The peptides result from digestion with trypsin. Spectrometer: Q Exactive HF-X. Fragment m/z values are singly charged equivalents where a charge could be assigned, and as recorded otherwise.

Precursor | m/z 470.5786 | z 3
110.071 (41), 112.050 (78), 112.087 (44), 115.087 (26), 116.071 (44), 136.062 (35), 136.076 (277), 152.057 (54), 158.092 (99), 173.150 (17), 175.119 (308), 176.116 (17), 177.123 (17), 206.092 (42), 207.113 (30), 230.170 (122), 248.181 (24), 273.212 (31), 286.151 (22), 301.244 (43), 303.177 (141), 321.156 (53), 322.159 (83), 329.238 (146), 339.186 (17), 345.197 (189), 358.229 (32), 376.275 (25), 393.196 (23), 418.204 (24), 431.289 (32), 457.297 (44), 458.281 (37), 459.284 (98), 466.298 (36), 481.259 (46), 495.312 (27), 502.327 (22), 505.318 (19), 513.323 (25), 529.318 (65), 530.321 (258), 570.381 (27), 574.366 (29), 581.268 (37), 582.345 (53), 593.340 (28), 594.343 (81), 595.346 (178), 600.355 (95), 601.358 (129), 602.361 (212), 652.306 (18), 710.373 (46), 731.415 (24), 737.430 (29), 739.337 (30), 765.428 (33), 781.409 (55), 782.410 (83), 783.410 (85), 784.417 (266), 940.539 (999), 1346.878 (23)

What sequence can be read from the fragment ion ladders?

The precursor at m/z 470.5786, charge 3+, has a neutral mass of 1408.714 Da.

Take water plus a proton (19.018) as the start and read the y series from the C-terminus:
y1 175.119: +156.101 = R
y2 303.177: +128.058 = Q
y3 418.204: +115.027 = D
y4 581.268: +163.064 = Y
y5 652.306: +71.038 = A
y6 739.337: +87.031 = S
Subtract the last y ion from the whole peptide (MH+): 670.38 = residues left unassigned

b series (read from the N-terminus; start 1.007, a proton):
b1 329.238: +328.231 = V with the terminal +229.16
b3 513.323: +184.085 = a gap that may be P + S (this step gives no order)
b4 600.355: +87.032 = S

From b 600.355, y 739.337 and the neutral mass: 71.04 = A

What the steps support is (tmt)-V<gap 184.085>SASAYDQR; they leave the rest open.

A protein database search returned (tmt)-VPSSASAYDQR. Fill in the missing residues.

PS weighs 184.085, for the gap of 184.085.
The peptide's calculated mass is 1408.715 Da.

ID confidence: 99%
Explained peaks: 112.087: imm. R-NH3, 136.076: imm. Y, 158.092: y1-NH3, 175.119: y1, 230.170: whole tag, 286.151: y2-NH3, 301.244: a1, 303.177: y2, 329.238: b1, 418.204: y3, 495.312: b3-H2O, 513.323: b3, 581.268: y4, 582.345: b4-H2O, 600.355: b4, 652.306: y5, 739.337: y6